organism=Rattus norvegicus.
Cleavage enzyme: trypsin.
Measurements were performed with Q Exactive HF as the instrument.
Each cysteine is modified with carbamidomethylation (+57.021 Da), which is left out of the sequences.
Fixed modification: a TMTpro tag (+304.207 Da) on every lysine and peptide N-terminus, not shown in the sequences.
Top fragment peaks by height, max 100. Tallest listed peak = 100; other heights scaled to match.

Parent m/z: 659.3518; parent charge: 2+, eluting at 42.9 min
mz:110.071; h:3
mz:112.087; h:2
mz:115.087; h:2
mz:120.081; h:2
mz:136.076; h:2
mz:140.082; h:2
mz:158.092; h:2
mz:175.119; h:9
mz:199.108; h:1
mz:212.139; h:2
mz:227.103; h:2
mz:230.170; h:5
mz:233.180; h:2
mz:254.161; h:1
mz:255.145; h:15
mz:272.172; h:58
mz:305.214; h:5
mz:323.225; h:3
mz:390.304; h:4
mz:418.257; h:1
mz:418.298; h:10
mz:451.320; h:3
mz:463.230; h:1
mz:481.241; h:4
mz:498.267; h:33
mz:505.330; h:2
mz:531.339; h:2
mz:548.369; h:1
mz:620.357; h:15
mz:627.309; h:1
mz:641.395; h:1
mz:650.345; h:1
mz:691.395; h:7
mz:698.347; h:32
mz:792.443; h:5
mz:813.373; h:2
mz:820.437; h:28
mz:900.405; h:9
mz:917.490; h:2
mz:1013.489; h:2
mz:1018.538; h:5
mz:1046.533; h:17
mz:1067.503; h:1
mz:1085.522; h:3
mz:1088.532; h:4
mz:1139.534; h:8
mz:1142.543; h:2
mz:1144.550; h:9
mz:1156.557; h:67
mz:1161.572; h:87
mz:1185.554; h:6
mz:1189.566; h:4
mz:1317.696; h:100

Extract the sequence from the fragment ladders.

The precursor m/z of 659.3518 at charge 2+ translates to a neutral mass of 1316.689 Da.

Beginning at water plus a proton (19.018), read the y ions from the C-terminus:
y1 175.119: +156.101 = R
y2 272.172: +97.053 = P
y4 498.267: +226.095 = a gap that could be E + P
y5 627.309: +129.042 = E
y6 698.347: +71.038 = A
y7 813.373: +115.026 = maybe D
y8 900.405: +87.032 = S
The gap from the last y ion to the whole peptide (MH+) is 417.29, which corresponds to L/I with the terminal +304.21

From the N-terminus, the b series, with one proton (1.007) as its origin:
b1 418.298: +417.291 = L/I with the terminal +304.21
b2 505.330: +87.032 = S
b3 620.357: +115.027 = maybe D
b4 691.395: +71.038 = A
b5 820.437: +129.042 = E
b6 917.490: +97.053 = P
b7 1046.533: +129.043 = E
Beyond the last b ion, up to the whole peptide (MH+, less water): 253.15 = a gap that could be P + R

Reading, N- to C-terminus: LS{115.027}AEPEPR (unresolved stretches are given as masses). Leu and Ile weigh the same, so both are written L.

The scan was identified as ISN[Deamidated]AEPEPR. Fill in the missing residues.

115.027: N[Deamidated], 115.027 by calculation
Whole peptide: calculated 1316.690 Da, measured 1316.689.

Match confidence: confident, 99%
Fragment ions: parent = 1317.696, y2 = 272.172, y4 = 498.267, y6 = 698.347, b5 = 820.437, b7 = 1046.533, b3 = 620.357, y2-NH3 = 255.145, b1 = 418.298, y1 = 175.119, y8 = 900.405, b4 = 691.395, intact tag = 305.214, a7 = 1018.538, a5 = 792.443, a1 = 390.304, y4-NH3 = 481.241, EP internal = 227.103, y7 = 813.373, b2 = 505.330, y1-NH3 = 158.092, b6 = 917.490, imm(R-NH3) = 112.087, parent-H2O(2+) = 650.345, y5 = 627.309, y2-H2O = 254.161, EP-CO internal = 199.108